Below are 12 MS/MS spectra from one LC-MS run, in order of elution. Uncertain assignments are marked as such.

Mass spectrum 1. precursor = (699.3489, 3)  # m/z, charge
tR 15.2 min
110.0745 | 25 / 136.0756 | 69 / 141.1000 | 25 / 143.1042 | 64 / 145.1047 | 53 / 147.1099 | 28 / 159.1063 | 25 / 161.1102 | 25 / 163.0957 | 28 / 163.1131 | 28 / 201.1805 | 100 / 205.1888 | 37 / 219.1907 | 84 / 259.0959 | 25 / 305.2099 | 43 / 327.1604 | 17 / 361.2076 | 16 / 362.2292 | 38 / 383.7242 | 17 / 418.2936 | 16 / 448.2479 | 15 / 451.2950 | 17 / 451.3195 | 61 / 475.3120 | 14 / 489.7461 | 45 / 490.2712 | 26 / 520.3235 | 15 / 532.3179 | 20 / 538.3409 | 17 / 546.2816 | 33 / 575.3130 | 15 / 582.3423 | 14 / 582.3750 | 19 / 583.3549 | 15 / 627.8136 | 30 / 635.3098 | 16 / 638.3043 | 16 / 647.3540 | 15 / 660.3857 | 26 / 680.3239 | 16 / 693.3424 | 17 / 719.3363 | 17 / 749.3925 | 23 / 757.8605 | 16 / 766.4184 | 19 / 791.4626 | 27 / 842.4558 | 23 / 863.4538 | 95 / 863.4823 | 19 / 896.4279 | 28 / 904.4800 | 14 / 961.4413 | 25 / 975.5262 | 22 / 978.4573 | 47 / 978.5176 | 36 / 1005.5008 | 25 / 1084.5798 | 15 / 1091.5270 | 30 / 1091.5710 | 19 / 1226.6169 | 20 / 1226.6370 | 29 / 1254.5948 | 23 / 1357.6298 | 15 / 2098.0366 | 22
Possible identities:
  (itraq8)-TREGN(deam)DLYMEMK(itraq8) | 0.95
Chemical formula: C75[13C]14H146N22[15N]2O29S2 | Precursor mass error: -13.9 ppm | Explained intensity: 25% | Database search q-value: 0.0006
Ions assigned: [(136.08, "immonium Y"), (451.32, "y1"), (489.75, "b6^2"), (546.28, "b7^2"), (627.81, "b8^2"), (693.34, "b9^2"), (757.86, "b10^2"), (842.46, "y4"), (863.45, "b5"), (961.44, "b6-NH3"), (1005.50, "y5"), (1091.57, "b7")]

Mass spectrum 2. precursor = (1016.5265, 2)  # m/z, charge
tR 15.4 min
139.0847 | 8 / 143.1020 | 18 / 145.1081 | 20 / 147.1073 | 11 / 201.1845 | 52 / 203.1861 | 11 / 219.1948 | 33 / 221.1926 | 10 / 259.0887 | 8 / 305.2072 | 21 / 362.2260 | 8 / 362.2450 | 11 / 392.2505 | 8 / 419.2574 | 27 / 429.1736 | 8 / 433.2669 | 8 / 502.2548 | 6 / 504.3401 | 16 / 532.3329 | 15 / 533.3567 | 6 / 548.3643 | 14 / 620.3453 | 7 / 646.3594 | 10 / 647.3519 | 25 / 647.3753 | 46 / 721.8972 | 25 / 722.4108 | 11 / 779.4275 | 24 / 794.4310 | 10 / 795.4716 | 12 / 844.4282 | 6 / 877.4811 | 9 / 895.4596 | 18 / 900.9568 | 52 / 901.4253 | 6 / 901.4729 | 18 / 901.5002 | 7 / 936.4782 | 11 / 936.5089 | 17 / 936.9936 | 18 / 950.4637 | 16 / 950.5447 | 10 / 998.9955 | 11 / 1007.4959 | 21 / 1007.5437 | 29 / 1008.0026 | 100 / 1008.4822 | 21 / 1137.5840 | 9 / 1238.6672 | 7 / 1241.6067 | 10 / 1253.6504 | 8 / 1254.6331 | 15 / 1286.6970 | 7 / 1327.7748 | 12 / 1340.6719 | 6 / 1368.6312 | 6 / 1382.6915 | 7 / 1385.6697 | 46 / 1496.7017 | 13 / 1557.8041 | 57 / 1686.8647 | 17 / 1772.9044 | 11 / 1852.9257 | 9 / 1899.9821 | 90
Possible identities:
  (itraq8)-GGLDFTK(itraq8)DDENVN | 0.99
Chemical formula: C73[13C]14H138N22[15N]2O31 | Precursor mass error: +0.7 ppm | Explained intensity: 49% | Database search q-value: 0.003
Ions assigned: [(362.23, "b1"), (419.26, "b2"), (504.34, "a3"), (532.33, "b3"), (647.38, "b4"), (721.90, "b8^2"), (779.43, "b9^2"), (794.43, "b5"), (877.48, "b6-H2O"), (900.96, "b11^2"), (1007.50, "precursor-H2O^2"), (1008.00, "precursor-NH3^2"), (1137.58, "y7"), (1327.77, "b7"), (1368.63, "y9-NH3"), (1385.67, "y9"), (1557.80, "b9"), (1686.86, "b10"), (1899.98, "b12")]

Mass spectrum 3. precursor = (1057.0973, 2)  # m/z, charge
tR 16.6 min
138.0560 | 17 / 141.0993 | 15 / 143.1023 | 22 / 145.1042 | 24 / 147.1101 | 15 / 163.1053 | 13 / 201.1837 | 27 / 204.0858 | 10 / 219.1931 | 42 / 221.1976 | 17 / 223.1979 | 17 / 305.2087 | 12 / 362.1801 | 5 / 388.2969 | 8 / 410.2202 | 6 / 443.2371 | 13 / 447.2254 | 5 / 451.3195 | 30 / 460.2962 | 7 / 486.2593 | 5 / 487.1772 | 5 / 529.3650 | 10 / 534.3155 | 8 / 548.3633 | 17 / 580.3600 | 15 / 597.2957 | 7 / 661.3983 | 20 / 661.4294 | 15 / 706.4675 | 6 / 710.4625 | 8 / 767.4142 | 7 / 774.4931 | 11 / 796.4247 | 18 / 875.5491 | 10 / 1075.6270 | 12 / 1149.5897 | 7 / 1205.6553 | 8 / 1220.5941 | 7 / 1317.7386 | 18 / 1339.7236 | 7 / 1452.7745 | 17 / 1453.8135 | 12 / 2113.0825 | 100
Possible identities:
  (itraq8)-KLDLTAEELSEEK(itraq8) | 0.60
  K(itraq8)LDLTAEELSEEK(itraq8) | 0.30
Ions assigned for the first candidate: [(451.32, "y1"), (529.37, "b2-NH3"), (580.36, "y2"), (661.43, "b3"), (767.41, "b11^2"), (774.49, "b4"), (796.42, "y4"), (875.55, "b5"), (1075.63, "b7"), (1149.59, "y7-H2O"), (1317.74, "b9"), (1452.77, "y10")]

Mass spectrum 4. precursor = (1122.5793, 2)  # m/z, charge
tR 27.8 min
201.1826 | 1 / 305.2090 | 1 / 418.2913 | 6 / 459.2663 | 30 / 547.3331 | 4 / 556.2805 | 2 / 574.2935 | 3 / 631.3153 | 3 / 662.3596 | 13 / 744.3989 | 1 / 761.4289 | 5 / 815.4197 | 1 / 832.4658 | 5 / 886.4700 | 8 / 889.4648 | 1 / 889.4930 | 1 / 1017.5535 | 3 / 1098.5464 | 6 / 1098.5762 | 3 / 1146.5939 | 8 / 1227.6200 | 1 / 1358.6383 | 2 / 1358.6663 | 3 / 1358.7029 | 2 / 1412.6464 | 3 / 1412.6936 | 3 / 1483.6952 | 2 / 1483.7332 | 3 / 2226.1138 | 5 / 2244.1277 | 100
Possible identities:
  (itraq8)-LEDVAGQEPDAALGN(deam)GGLGR | 0.90
Chemical formula: C87[13C]7H154N27[15N]O35 | Precursor mass error: +4.6 ppm | Explained intensity: 91%
Ions assigned: [(305.21, "intact tag"), (418.29, "b1"), (459.27, "y5"), (547.33, "b2"), (574.29, "y6"), (631.32, "y7"), (662.36, "b3"), (744.40, "y8"), (761.43, "b4"), (832.47, "b5"), (886.47, "y10"), (889.49, "b6"), (1017.55, "b7"), (1098.55, "y12"), (1146.59, "b8"), (1358.67, "b10"), (1412.69, "y15"), (1483.70, "y16"), (1483.73, "b12-NH3"), (2244.13, "precursor")]

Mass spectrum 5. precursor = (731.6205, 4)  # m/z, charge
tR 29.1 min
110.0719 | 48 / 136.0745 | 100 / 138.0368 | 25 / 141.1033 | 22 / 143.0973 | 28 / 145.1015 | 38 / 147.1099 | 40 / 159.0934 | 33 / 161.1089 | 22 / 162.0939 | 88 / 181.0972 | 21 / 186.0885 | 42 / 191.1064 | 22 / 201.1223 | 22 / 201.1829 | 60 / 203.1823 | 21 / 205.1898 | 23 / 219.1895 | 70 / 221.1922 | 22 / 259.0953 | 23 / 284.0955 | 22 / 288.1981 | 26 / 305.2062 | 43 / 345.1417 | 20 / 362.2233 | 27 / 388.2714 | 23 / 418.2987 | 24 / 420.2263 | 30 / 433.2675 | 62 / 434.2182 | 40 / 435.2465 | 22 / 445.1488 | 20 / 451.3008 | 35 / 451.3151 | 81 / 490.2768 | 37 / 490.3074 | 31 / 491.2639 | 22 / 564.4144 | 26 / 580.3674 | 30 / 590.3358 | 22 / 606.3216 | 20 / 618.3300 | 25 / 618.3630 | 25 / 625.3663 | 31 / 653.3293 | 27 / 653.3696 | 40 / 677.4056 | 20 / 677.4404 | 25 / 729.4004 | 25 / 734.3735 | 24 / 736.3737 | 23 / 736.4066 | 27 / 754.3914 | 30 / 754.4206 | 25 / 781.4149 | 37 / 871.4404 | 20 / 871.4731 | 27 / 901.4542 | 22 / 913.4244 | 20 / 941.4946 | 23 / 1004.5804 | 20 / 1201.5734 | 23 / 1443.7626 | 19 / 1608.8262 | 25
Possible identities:
  (itraq8)-GAGYTFGQDISEQFNHTNSLK(itraq8) isolated at M+1 | 0.25
  (itraq8)-GAGYTFGQDISEQFN(deam)HTNSLK(itraq8) | 0.05
Ions assigned for the first candidate: [(110.07, "immonium H"), (136.07, "immonium Y"), (433.27, "b2"), (451.32, "y1"), (736.41, "b5-H2O"), (754.39, "b5"), (901.45, "b6"), (1201.57, "b9"), (1608.83, "y11")]

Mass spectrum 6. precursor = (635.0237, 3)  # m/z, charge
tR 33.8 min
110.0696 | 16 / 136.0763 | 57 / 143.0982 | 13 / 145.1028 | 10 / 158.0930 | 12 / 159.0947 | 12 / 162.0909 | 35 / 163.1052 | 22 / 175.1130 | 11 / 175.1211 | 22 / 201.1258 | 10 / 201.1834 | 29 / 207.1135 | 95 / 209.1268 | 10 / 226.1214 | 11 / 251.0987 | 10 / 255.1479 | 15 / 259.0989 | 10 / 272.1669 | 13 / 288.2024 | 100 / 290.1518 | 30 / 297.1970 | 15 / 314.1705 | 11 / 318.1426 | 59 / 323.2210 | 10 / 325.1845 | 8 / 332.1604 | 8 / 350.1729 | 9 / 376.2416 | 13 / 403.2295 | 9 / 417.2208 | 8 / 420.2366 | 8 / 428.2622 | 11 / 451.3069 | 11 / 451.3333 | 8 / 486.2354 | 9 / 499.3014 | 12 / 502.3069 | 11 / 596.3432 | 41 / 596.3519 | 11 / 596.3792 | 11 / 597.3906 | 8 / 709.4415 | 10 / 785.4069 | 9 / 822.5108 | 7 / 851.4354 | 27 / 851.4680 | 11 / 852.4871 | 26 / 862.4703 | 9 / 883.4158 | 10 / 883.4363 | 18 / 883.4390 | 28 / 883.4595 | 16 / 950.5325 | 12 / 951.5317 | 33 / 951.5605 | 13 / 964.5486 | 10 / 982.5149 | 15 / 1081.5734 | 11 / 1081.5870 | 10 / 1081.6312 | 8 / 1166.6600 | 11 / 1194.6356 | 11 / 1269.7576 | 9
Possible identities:
  (itraq8)-ALEGADVVIIPAGVPR with a sodium ion in place of a proton (+21.982 Da) (unlocalised) | 0.40
Ions assigned: [(158.09, "y1-NH3"), (175.12, "y1"), (255.15, "y2-NH3"), (272.17, "y2"), (428.26, "y4"), (499.30, "y5"), (596.35, "y6"), (709.44, "y7"), (822.51, "y8"), (883.44, "b6"), (982.51, "b7"), (1081.59, "b8")]

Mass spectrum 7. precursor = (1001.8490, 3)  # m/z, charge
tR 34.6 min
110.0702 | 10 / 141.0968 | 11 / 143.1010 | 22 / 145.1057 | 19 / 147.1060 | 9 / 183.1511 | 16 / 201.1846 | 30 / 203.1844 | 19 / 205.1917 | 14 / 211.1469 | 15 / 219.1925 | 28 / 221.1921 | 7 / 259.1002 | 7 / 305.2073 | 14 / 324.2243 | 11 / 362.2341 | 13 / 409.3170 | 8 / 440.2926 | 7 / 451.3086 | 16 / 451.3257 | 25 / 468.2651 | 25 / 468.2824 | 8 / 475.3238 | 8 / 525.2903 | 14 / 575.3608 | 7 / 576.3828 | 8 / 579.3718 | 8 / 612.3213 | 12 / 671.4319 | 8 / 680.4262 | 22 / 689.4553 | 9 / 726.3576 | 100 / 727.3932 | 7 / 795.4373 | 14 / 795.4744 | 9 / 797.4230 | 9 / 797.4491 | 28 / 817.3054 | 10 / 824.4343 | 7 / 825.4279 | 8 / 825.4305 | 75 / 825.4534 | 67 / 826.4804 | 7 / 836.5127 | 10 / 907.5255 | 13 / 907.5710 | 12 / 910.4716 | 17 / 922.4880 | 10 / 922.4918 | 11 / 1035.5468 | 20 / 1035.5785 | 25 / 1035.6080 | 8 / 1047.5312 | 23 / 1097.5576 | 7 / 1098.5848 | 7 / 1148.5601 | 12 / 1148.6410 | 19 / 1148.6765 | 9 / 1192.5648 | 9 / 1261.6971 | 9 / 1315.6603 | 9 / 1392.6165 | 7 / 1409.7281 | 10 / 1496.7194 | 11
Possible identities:
  (itraq8)-YGSNVPLLLMNSFNTHDDTQK(itraq8) isolated at M+1 | 0.75
  (itraq8)-YGSNVPLLLMN(deam)SFNTHDDTQK(itraq8) | 0.10
Ions assigned for the first candidate: [(110.07, "immonium H"), (259.10, "internal GSN"), (324.22, "internal PLL"), (451.33, "y1"), (468.28, "b1"), (525.29, "b2"), (579.37, "y2"), (612.32, "b3"), (680.43, "y3"), (726.36, "b4"), (795.44, "y4"), (825.43, "b5"), (910.47, "y5"), (922.49, "b6"), (1035.58, "b7"), (1047.53, "y6"), (1148.56, "y7"), (1148.68, "b8"), (1496.72, "y10")]

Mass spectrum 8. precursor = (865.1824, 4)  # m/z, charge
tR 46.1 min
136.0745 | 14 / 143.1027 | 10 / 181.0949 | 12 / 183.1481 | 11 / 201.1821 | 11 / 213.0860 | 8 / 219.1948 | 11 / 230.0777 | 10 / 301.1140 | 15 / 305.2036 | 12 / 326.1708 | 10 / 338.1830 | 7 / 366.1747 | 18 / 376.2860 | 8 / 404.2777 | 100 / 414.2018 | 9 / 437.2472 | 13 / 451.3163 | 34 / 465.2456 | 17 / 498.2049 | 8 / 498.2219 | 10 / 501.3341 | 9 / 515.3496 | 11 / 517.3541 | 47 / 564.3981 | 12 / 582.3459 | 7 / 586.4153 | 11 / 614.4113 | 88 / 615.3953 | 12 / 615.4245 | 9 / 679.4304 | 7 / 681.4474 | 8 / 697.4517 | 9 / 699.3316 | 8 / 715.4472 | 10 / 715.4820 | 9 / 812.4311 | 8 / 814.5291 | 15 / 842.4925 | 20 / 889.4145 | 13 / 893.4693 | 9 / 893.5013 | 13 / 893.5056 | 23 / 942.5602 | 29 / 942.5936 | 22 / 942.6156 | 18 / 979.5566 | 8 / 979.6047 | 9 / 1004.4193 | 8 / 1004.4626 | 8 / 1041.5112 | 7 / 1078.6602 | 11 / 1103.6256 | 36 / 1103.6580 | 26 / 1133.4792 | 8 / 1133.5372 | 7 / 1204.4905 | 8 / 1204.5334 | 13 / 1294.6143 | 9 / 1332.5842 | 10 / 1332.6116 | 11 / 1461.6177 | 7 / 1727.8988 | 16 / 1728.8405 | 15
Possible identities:
  (itraq8)-VIPNFMC(cam)QGGDFTAGNGTGGESIYDIK(itraq8) isolated at M+1 | 0.30
  (itraq8)-VIPNFMC(cam)QGGDFTAGN(deam)GTGGESIYDIK(itraq8) | 0.25
Ions assigned for the first candidate: [(136.07, "immonium Y"), (230.08, "internal GGD"), (376.29, "a1"), (404.28, "b1"), (451.32, "y1"), (517.35, "b2"), (564.40, "y2"), (586.42, "a3"), (614.41, "b3"), (679.43, "y3"), (842.49, "y4"), (1728.84, "precursor^2")]

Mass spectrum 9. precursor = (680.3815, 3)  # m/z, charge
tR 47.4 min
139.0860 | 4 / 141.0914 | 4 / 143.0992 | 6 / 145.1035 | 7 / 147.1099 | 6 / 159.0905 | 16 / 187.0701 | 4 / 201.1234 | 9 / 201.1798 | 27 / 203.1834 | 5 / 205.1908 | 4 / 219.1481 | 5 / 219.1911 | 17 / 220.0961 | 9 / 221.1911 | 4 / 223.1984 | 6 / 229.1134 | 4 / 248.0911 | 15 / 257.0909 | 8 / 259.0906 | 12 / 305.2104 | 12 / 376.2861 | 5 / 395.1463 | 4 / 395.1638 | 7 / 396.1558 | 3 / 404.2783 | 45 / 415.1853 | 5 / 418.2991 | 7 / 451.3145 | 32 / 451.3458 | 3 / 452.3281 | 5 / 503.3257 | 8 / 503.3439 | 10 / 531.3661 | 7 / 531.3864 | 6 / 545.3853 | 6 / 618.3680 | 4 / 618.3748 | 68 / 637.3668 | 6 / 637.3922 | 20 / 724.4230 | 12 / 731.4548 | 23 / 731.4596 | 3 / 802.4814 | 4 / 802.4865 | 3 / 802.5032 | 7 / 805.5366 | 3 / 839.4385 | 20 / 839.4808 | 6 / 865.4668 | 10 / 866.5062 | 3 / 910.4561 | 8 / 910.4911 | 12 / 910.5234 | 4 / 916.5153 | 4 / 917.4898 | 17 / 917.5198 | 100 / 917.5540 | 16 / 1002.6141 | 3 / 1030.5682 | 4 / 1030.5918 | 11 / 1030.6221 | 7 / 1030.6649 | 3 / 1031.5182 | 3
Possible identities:
  (itraq8)-VVDLADIVAN(deam)SWK(itraq8) | 0.99
Chemical formula: C79[13C]14H151N21[15N]2O27 | Precursor mass error: -16.3 ppm | Explained intensity: 52% | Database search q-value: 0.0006 | Protein match: Glyceraldehyde-3-phosphate dehydrogenase (F8UX79) | Protein's organism: Arachis hypogaea
Ions assigned: [(159.09, "immonium W"), (187.07, "internal AD"), (305.21, "intact tag"), (376.29, "a1"), (404.28, "b1"), (451.31, "y1"), (503.34, "b2"), (618.37, "b3"), (637.39, "y2"), (724.42, "y3"), (731.46, "b4"), (802.50, "b5"), (839.44, "y4"), (910.49, "y5"), (917.52, "b6"), (1002.61, "a7"), (1030.62, "b7")]

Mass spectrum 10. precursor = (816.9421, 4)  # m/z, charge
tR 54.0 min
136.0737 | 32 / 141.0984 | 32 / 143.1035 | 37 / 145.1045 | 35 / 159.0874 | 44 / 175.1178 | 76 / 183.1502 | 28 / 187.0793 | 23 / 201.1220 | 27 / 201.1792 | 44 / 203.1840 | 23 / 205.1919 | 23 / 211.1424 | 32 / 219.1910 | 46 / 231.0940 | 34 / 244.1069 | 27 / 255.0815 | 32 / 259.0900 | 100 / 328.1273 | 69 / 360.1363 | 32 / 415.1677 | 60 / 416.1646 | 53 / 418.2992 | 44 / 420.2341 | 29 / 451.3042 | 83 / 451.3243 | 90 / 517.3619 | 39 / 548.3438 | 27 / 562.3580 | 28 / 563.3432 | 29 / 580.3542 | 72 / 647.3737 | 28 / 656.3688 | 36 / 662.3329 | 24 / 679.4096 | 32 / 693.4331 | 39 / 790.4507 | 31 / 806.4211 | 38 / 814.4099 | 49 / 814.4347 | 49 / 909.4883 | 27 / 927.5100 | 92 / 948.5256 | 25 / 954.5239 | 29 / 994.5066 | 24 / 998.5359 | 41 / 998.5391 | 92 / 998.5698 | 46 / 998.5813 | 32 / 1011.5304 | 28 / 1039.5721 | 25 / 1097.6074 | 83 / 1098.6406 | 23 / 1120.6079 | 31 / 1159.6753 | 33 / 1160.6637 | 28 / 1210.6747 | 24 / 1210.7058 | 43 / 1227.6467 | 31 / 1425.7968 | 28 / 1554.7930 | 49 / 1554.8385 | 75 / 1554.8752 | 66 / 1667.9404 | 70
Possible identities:
  (itraq8)-SGLHDLAVLTGGELITEELGM(ox)NLEK(itraq8) isolated at M+1 | 0.98
Chemical formula: C128[13C]14H239N35[15N]2O47S | Explained intensity: 34% | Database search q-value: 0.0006
Ions assigned: [(360.14, "internal TEE"), (451.32, "y1"), (562.36, "b3"), (563.34, "y2-NH3"), (580.35, "y2"), (647.37, "b10-H2O^2"), (693.43, "y3"), (790.45, "y4-NH3"), (814.43, "b5"), (927.51, "b6"), (954.52, "y5"), (994.51, "y6-NH3"), (998.57, "b7"), (1011.53, "y6"), (1097.61, "b8"), (1210.71, "b9"), (1425.80, "b12"), (1554.84, "b13"), (1667.94, "b14")]

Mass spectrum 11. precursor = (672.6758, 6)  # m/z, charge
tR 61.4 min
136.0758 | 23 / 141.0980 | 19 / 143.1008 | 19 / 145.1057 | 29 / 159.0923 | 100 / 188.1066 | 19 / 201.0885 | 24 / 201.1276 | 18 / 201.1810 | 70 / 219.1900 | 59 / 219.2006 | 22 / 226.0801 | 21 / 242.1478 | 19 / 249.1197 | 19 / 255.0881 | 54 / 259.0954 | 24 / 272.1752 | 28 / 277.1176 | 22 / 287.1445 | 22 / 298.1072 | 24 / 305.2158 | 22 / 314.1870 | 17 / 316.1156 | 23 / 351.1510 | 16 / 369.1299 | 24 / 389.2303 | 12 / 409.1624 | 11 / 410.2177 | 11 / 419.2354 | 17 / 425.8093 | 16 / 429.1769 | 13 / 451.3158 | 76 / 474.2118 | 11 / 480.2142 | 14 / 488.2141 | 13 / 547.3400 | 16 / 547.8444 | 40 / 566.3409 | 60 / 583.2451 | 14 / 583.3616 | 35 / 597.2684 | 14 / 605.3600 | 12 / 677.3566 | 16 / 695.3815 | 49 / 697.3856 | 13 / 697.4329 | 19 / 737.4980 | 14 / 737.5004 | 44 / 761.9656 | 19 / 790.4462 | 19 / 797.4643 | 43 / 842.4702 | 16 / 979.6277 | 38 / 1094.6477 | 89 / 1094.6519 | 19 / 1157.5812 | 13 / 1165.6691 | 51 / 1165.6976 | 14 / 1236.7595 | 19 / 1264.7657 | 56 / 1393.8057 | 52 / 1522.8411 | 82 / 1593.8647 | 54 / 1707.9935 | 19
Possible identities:
  (itraq8)-K(itraq8)IDDAIEQAIQWLDANQLAEADEFEDK(itraq8) | 0.80
Ions assigned: [(159.09, "immonium W"), (425.81, "b2^2"), (451.32, "y1"), (566.34, "y2"), (695.38, "y3"), (737.50, "b1"), (842.47, "y4"), (1157.58, "y7"), (1264.77, "b6"), (1393.81, "b7")]

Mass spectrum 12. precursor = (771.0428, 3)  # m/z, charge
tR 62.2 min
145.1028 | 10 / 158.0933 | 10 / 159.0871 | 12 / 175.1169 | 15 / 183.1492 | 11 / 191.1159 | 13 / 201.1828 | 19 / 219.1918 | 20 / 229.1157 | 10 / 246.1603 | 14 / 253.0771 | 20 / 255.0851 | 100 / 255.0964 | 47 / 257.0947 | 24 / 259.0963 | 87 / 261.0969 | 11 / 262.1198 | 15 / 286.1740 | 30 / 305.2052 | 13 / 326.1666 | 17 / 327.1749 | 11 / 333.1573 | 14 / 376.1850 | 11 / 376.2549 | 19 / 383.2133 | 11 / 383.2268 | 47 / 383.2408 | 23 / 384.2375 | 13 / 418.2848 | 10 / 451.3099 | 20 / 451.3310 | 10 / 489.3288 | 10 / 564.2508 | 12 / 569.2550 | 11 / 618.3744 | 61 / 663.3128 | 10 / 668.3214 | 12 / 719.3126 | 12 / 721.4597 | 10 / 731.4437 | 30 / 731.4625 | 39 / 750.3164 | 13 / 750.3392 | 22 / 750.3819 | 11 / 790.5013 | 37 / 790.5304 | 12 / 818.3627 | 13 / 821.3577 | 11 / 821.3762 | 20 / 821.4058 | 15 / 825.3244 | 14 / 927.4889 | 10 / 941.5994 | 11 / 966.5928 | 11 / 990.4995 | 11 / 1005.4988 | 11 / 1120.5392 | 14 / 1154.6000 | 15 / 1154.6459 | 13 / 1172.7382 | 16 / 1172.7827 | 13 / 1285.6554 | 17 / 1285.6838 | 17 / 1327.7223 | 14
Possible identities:
  AFADAGADVLFIDALASVEEMR | 0.90
Chemical formula: C102H159N25O34S | Precursor mass error: -5.9 ppm | Explained intensity: 12% | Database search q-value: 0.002 | Protein match: Uncharacterized protein (Ahy_A04g017068, A0A445D9V5) | Protein's organism: Arachis hypogaea
Ions assigned: [(158.09, "y1-NH3"), (175.12, "y1"), (191.12, "a2"), (564.25, "y4"), (663.31, "y5"), (719.31, "b8"), (750.34, "y6"), (818.36, "b9"), (821.38, "y7"), (1005.50, "y9"), (1120.54, "y10")]

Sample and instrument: Sample organism: Arachis hypogaea. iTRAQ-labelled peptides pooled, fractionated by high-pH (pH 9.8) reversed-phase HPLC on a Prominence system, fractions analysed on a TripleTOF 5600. The sample: run type: fraction series; material: shell; extract: high-pH reversed-phase peptide fraction; itraq channels: mixed treatment conditions. Cleaved with trypsin. The mass spectrometer used for acquisition was TripleTOF 5600.